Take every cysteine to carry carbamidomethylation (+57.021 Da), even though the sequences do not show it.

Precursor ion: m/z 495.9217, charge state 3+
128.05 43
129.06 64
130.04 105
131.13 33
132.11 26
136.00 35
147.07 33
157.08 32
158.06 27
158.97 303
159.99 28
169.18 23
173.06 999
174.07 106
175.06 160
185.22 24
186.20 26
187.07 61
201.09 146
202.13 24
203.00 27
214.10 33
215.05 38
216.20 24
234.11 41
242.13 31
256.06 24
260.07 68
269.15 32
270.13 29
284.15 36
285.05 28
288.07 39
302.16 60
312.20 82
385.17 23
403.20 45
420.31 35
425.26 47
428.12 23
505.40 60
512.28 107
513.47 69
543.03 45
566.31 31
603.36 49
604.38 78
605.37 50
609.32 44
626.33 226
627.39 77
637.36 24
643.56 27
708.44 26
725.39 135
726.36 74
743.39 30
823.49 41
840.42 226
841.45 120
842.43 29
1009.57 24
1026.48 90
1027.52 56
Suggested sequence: SLTGTWDVNSLHR
Reliability: 99%
Alternative assignments: none
Modified residues: none
Monoisotopic mass: 1484.7372 Da
Share of listed intensity explained: 62%
Observed mass: 1484.743 Da
Order taken from the database: S1-L2, G4-T5
Peak labels: 173.06: a2+ | 158.97: imm. W | 840.42: y7+ | 626.33: y5+ | 175.06: y1+ | 201.09: b2+ | 725.39: y6+ | 841.45: y7+ 13C | 512.28: y4+ | 1026.48: y8+ | 312.20: y2+ | 627.39: y5+ 13C | 726.36: y6+ 13C | 302.16: b3+ | 1027.52: y8+ 13C | 425.26: y3+ | 609.32: y5-NH3+ | 284.15: b3-H2O+

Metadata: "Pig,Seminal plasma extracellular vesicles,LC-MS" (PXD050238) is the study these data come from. The sample was obtained from Sus scrofa domesticus. Extracellular vesicles isolated from seminal plasma by differential ultracentrifugation and 0.22 µm filtration; lysed in 8 M urea, reduced, alkylated, trypsin-digested by FASP; C18 nano-LC with 12-step separation on Orbitrap Fusion, data-dependent MS/MS. Conditions of this sample: strain: Yorkshire; material: seminal plasma extracellular vesicles; extract: ultracentrifugation-isolated vesicles, urea lysis, FASP trypsin digest. Protein digestion was performed with trypsin. Tandem mass spectra were obtained on Orbitrap Fusion by means of HCD fragmentation. Fragments were measured at unit resolution, so match them within 0.5 m/z.